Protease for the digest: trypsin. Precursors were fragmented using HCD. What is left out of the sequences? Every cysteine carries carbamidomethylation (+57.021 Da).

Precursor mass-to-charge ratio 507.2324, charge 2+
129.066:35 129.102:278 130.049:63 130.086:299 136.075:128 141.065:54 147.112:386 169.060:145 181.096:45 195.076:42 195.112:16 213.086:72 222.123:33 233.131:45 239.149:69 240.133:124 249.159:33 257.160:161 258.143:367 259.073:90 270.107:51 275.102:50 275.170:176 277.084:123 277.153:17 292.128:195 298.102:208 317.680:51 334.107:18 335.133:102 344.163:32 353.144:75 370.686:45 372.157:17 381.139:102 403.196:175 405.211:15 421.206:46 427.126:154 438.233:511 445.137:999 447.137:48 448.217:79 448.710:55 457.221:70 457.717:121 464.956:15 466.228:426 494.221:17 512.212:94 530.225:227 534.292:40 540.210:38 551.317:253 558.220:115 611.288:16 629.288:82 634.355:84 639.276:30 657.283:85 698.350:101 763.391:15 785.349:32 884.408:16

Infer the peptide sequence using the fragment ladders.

A precursor at m/z 507.2324 with charge 2+ means a neutral mass of 1012.450 Da.

y ladder from the C-terminus, baseline water + proton = 19.018:
y1 147.112: +128.094 = K
y2 275.170: +128.058 = Q
y3 438.233: +163.063 = Y
y4 551.317: +113.084 = L/I
y5 698.350: +147.033 = M(+15.99)
y7 884.408: +186.058 = possibly A + D, or E + G (order not shown)
Subtracting the last y ion from MH+: 129.05 = E

Partial sequence: E<gap 186.058>M(ox)LYQK. I and L are not distinguished.

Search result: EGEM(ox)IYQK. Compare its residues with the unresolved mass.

GE weighs 186.064, for the gap of 186.058.
Calculated mass 1012.454 Da; observed 1012.450 Da.

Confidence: 99%
Identified fragments:
* 445.137 = b4-H2O+
* 438.233 = y3+
* 147.112 = y1+
* 258.143 = y2-NH3+
* 130.086 = y1-NH3+
* 129.102 = y1-H2O+
* 551.317 = y4+
* 298.102 = b3-H2O+
* 292.128 = internal-YQ
* 275.170 = y2+
* 257.160 = y2-H2O+
* 169.060 = b2-H2O+
* 136.075 = imm Y
* 277.084 = internal-EM(ox)
* 558.220 = b5-H2O+
* 698.350 = y5+
* 259.073 = internal-EM(ox)-H2O
* 634.355 = y5-CH4SO+
* 421.206 = y3-NH3+
* 534.292 = y4-NH3+
* 249.159 = internal-IY-CO
* 334.107 = internal-GEM(ox)
* 277.153 = internal-IY
* 884.408 = y7+
* 763.391 = y6-CH4SO+
* 405.211 = internal-IYQ